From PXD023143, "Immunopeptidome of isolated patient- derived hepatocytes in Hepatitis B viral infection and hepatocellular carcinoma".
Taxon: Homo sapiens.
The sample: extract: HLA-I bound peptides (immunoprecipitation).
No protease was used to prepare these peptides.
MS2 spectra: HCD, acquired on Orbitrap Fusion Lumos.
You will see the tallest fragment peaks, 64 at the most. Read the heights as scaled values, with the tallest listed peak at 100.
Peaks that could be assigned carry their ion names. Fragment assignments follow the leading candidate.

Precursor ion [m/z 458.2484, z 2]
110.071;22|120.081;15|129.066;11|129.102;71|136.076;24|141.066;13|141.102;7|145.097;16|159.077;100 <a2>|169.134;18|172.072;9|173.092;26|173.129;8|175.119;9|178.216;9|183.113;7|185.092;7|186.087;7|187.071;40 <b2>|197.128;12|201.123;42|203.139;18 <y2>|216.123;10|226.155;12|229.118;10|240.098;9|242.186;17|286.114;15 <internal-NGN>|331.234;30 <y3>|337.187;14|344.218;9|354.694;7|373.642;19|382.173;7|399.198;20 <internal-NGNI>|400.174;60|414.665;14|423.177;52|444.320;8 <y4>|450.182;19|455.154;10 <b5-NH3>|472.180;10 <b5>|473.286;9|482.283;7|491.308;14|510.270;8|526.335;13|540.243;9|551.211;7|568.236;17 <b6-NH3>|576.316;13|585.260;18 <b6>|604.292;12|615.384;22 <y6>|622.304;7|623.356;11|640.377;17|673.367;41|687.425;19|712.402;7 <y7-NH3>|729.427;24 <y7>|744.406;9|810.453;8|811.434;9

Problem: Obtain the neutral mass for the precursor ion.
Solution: The neutral mass is 914.482 Da, from (m/z − 1.00728) × 2.

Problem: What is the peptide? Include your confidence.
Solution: DANGNIKIA, 99%